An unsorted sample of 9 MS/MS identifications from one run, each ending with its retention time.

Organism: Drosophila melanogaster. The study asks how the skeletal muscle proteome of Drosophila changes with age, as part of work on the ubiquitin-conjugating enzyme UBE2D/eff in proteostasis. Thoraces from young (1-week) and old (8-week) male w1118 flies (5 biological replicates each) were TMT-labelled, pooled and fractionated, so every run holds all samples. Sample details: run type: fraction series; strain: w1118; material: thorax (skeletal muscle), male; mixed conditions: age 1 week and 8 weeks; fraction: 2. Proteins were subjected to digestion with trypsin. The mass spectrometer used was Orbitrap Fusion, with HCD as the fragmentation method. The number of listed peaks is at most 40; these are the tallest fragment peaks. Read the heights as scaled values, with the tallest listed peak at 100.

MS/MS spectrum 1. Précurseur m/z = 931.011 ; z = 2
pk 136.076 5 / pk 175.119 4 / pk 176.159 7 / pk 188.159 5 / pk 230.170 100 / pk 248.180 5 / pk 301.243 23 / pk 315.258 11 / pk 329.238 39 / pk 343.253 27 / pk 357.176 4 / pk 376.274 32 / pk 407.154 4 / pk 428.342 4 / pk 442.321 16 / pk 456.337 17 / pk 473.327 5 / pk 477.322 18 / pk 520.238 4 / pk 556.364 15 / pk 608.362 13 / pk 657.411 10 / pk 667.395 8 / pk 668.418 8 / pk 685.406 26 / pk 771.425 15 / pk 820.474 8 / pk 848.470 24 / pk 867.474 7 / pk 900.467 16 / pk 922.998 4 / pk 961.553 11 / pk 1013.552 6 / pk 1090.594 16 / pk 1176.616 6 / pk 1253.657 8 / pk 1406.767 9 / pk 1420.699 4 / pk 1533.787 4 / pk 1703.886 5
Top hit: (+229.16)-VLNEYIEYMTK(+229.16)
Estimated confidence: very strong
Assigned peaks:
136.076: immonium Y
230.170: intact tag
301.243: a1
329.238: b1
357.176: internal LNE
376.274: y1
407.154: internal NEY
442.321: b2
477.322: y2
520.238: internal LNEY
556.364: b3
608.362: y3
657.411: a4
667.395: b4-H2O
685.406: b4
771.425: y4
820.474: a5
848.470: b5
900.467: y5
961.553: b6
1013.552: y6
1090.594: b7
1176.616: y7
1253.657: b8
Recorded at 115.0 min

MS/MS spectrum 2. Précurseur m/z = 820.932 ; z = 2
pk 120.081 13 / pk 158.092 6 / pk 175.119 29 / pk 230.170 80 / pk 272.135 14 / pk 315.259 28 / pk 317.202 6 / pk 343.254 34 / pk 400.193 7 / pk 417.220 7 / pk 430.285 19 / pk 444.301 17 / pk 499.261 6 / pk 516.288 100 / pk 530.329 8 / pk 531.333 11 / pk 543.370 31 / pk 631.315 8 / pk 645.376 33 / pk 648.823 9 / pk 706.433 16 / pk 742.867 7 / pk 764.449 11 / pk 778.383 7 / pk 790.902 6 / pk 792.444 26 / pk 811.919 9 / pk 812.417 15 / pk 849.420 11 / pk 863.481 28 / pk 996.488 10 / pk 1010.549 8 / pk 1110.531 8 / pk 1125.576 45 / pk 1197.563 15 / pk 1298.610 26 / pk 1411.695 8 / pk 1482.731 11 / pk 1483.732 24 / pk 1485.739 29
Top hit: (+229.16)-LTSNFAFDVQNR
Estimated confidence: very strong
Assigned peaks:
120.081: immonium F
158.092: y1-NH3
175.119: y1
230.170: intact tag
272.135: y2-NH3
315.259: a1
343.254: b1
400.193: y3-NH3
417.220: y3
444.301: b2
499.261: y4-NH3
516.288: y4
531.333: b3
631.315: y5
645.376: b4
764.449: a5
778.383: y6
792.444: b5
811.919: precursor-H2O++
812.417: precursor-NH3++
849.420: y7
863.481: b6
996.488: y8
1010.549: b7
1110.531: y9
1125.576: b8
1197.563: y10
1298.610: y11
Recorded at 77.4 min

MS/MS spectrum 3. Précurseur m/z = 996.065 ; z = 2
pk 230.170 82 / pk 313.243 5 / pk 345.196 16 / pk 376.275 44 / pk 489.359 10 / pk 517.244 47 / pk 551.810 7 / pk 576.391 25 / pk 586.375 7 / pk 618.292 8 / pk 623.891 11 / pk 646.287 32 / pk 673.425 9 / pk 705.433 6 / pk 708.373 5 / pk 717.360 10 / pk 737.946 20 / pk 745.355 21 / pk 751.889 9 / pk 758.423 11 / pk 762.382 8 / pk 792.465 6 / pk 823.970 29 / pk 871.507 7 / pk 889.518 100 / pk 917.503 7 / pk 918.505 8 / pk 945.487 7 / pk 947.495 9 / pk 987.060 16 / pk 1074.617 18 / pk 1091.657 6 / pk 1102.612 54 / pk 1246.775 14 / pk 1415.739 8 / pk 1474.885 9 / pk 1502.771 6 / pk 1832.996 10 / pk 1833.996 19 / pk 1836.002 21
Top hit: (+229.16)-DGDEVK(+229.16)PSESIK(+229.16)
Estimated confidence: very strong
Assigned peaks:
230.170: intact tag
345.196: b1
376.275: y1
489.359: y2
517.244: b3
551.810: b6++
576.391: y3
586.375: internal EVK(+229.16)
618.292: a4
623.891: y7++
646.287: b4
673.425: y8++
705.433: y4
708.373: b9++
717.360: a5
737.946: y9++
745.355: b5
751.889: b10++
792.465: y5
823.970: y11++
871.507: y6-H2O
889.518: y6
987.060: precursor-H2O++
1074.617: a6
1102.612: b6
1246.775: y7
1415.739: b9
1474.885: y9
1502.771: b10
Recorded at 38.4 min

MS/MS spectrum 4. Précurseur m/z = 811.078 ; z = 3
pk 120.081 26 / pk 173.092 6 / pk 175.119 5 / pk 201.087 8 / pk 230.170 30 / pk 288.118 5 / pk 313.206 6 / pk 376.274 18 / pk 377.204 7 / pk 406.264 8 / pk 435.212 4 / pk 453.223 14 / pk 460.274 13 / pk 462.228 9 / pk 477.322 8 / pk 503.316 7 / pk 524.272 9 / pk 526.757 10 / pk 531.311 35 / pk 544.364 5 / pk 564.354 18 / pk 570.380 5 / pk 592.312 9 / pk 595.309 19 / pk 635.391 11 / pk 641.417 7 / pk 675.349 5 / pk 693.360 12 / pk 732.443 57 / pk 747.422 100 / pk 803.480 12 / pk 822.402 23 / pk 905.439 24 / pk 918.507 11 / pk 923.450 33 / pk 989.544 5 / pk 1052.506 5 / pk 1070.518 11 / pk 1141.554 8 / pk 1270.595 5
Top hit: (+229.16)-SSTSTETFAEATADAPASTK(+229.16)
Estimated confidence: very strong
Assigned peaks:
120.081: immonium F
173.092: internal AT
201.087: internal AE
230.170: intact tag
288.118: internal TAD
376.274: y1
477.322: y2
564.354: y3
592.312: b4
635.391: y4
675.349: b5-H2O
693.360: b5
732.443: y5
803.480: y6
822.402: b6
905.439: b7-H2O
918.507: y7
923.450: b7
989.544: y8
1052.506: b8-H2O
1070.518: b8
1141.554: b9
1270.595: b10
Recorded at 51.7 min

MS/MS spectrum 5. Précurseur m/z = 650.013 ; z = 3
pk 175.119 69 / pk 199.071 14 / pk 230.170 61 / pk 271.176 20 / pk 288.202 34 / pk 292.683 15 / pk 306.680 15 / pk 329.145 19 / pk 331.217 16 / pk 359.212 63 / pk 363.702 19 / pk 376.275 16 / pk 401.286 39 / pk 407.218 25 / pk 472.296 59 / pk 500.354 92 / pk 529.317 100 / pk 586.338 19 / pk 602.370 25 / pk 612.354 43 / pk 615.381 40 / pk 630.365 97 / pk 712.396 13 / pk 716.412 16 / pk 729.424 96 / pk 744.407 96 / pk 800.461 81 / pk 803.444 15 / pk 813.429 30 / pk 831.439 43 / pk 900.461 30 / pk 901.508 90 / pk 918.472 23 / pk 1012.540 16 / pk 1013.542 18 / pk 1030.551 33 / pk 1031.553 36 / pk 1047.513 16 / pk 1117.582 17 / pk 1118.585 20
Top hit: (+229.16)-ELGTNSSETANDVILR
Estimated confidence: very strong
Assigned peaks:
175.119: y1
230.170: intact tag
271.176: y2-NH3
288.202: y2
329.145: internal NDV
331.217: a1
359.212: b1
401.286: y3
472.296: b2
500.354: y4
529.317: b3
602.370: a4
612.354: b4-H2O
615.381: y5
630.365: b4
712.396: y6-NH3
716.412: a5
729.424: y6
744.407: b5
800.461: y7
803.444: a6
813.429: b6-H2O
831.439: b6
900.461: b7-H2O
901.508: y8
918.472: b7
1012.540: y9-H2O
1013.542: y9-H2O iso1
1030.551: y9
1031.553: y9 iso1
1047.513: b8
1117.582: y10
1118.585: y10 iso1
Recorded at 57.6 min

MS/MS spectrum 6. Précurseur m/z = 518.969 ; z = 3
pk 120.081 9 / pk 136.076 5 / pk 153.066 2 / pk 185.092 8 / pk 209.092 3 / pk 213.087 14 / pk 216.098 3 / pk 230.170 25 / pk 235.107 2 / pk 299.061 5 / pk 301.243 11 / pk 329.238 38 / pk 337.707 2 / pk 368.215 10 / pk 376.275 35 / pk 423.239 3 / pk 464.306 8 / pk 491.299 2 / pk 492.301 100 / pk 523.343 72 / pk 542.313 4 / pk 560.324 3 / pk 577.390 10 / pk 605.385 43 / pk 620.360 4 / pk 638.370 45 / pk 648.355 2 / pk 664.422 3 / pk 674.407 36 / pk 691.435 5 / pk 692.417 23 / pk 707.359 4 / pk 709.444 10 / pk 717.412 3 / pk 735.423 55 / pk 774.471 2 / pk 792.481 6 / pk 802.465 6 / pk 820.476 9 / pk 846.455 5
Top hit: (+229.16)-VYISQPDFK(+229.16)
Estimated confidence: very strong
Assigned peaks:
120.081: immonium F
136.076: immonium Y
185.092: internal PD-CO
213.087: internal PD
216.098: internal SQ
230.170: intact tag
301.243: a1
329.238: b1
368.215: y4++
376.275: y1
423.239: y5-H2O++
464.306: a2
492.301: b2
523.343: y2
577.390: a3
605.385: b3
620.360: y3-H2O
638.370: y3
664.422: a4
674.407: b4-H2O
692.417: b4
717.412: y4-H2O
735.423: y4
792.481: a5
802.465: b5-H2O
820.476: b5
846.455: y5-NH3
Recorded at 73.7 min

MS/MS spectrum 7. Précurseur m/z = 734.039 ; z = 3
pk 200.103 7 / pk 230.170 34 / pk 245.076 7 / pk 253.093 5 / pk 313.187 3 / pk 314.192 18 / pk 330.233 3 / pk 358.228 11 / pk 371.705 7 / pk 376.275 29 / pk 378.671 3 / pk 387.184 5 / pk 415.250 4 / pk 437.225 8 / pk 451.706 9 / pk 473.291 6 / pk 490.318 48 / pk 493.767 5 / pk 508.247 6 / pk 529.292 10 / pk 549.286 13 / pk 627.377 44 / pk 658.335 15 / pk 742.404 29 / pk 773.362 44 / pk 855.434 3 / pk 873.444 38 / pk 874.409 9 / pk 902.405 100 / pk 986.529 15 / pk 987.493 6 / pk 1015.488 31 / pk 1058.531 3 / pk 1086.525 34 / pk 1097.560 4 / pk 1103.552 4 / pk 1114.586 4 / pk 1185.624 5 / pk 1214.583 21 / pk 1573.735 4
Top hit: (+229.16)-QGNEDELAQIMDHNK(+229.16)
Estimated confidence: very strong
Assigned peaks:
200.103: internal AQ
230.170: intact tag
245.076: internal ED
253.093: internal DH
313.187: internal LAQ
314.192: y3++
330.233: a1
358.228: b1
371.705: y4++
376.275: y1
415.250: b2
437.225: y5++
473.291: y2-NH3
490.318: y2
493.767: y6++
529.292: b3
549.286: y7-NH3++
627.377: y3
658.335: b4
742.404: y4
773.362: b5
855.434: y5-H2O
873.444: y5
874.409: a6
902.405: b6
986.529: y6
987.493: a7
1015.488: b7
1058.531: a8
1086.525: b8
1097.560: y7-NH3
1114.586: y7
1185.624: y8
1214.583: b9
1573.735: b12
Recorded at 65.0 min

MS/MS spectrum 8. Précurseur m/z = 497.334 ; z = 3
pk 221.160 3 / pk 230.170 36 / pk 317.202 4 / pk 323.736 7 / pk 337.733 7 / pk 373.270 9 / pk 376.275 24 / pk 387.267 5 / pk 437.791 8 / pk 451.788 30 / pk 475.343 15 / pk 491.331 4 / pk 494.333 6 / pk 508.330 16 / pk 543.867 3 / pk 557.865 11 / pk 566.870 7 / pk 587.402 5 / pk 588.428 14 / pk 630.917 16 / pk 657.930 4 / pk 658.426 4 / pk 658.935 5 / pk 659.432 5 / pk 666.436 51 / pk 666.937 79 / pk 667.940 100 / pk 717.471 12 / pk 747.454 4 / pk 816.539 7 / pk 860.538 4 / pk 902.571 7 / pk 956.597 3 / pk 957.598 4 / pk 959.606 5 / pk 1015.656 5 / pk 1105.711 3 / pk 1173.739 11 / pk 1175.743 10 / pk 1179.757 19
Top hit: (+229.16)-SK(+229.16)VELVK(+229.16)
Estimated confidence: very strong
Assigned peaks:
230.170: intact tag
317.202: b1
337.733: b2++
376.275: y1
387.267: b3++
451.788: b4++
475.343: y2
491.331: precursor-H2O+++
508.330: b5++
557.865: b6++
587.402: y6++
588.428: y3
717.471: y4
816.539: y5
902.571: b4
1015.656: b5
Recorded at 48.4 min

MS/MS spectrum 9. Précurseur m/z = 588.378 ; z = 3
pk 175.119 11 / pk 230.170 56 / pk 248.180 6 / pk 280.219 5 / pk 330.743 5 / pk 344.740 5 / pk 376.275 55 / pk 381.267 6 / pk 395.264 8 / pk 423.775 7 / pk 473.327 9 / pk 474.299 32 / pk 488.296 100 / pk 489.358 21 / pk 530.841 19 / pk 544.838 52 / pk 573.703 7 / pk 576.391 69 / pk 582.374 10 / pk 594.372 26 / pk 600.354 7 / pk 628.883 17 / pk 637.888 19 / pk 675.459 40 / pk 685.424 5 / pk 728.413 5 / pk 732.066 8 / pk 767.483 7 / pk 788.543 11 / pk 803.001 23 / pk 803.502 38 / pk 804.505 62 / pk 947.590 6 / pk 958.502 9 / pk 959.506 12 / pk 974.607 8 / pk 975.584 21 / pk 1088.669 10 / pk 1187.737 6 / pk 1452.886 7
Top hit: (+229.16)-K(+229.16)TTGEIVSIK(+229.16)
Estimated confidence: very strong
Assigned peaks:
230.170: intact tag
344.740: b2++
376.275: y1
395.264: b3++
423.775: b4++
488.296: b5++
489.358: y2
544.838: b6++
576.391: y3
582.374: precursor-H2O+++
594.372: b7++
628.883: b8-H2O++
637.888: b8++
675.459: y4
685.424: b9-H2O++
788.543: y5
947.590: a5
974.607: y7
975.584: b5
1088.669: b6
1187.737: b7
Recorded at 55.4 min